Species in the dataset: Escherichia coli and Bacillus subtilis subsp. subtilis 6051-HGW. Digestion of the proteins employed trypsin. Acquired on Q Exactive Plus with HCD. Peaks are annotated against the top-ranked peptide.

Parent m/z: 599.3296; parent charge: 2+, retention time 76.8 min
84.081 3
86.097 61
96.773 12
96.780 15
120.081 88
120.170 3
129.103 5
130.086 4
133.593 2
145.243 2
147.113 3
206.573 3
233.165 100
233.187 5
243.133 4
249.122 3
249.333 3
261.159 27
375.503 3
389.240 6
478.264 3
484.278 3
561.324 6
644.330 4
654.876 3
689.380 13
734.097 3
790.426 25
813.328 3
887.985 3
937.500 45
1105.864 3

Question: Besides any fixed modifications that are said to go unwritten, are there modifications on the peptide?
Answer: No modifications to list.

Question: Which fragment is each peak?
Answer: {"a2": 233.165, "F immonium": 120.081, "L/I immonium": 86.097, "y8": 937.500, "b2": 261.159, "y7": 790.426, "y6": 689.380, "y3": 389.240, "y5": 561.324, "y1-18": 129.103, "LE internal": 243.133, "y1-17": 130.086, "K-17 immonium": 84.081, "y1": 147.113, "FT internal": 249.122}

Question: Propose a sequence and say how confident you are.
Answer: {"FIFTQTALEK": "high, 99%"}